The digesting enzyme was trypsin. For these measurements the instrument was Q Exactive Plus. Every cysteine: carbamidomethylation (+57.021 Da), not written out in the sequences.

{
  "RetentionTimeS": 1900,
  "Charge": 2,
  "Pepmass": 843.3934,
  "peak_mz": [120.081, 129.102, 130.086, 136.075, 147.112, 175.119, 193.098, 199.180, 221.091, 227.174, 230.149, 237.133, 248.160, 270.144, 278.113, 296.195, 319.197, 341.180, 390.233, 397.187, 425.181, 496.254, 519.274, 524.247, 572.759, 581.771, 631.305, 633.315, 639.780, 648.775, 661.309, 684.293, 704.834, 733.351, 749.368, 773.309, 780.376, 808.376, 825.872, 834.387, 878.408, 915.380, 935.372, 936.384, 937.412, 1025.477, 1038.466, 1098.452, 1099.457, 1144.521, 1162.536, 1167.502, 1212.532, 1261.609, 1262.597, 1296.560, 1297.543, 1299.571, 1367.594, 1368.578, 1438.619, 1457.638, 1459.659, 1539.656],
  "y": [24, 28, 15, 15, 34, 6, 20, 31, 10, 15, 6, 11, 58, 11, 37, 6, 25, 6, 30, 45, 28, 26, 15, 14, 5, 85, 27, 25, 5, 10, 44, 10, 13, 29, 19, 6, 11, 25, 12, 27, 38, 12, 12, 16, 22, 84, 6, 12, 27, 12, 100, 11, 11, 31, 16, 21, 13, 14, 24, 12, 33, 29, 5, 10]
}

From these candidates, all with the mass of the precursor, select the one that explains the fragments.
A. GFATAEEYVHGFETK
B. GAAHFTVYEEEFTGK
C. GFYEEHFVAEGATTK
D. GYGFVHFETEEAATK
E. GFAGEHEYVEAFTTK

GYGFVHFETEEAATK, labeled D.

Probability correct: 99%
Marked peaks: 120.081 (F immonium), 129.102 (y1-H2O+), 130.086 (y1-NH3+), 136.075 (Y immonium), 147.112 (y1+), 193.098 (a2+), 221.091 (b2+), 230.149 (y2-H2O+), 237.133 (internal VH), 248.160 (y2+), 278.113 (b3+), 319.197 (y3+), 390.233 (y4+), 397.187 (a4+), 425.181 (b4+), 496.254 (a5+), 519.274 (y5+), 524.247 (b5+), 572.759 (y10-H2O++), 581.771 (y10++), 631.305 (y11++), 633.315 (a6+), 639.780 (b11-H2O++), 648.775 (b11++), 661.309 (b6+), 684.293 (b12++), 704.834 (y12++), 733.351 (y13++), 749.368 (y7+), 780.376 (a7+), 808.376 (b7+), 834.387 (parent-H2O++), 878.408 (y8+), 937.412 (b8+), 1025.477 (y9+), 1038.466 (b9+), 1144.521 (y10-H2O+), 1162.536 (y10+), 1167.502 (b10+), 1261.609 (y11+), 1296.560 (b11+), 1367.594 (b12+), 1438.619 (b13+), 1539.656 (b14+)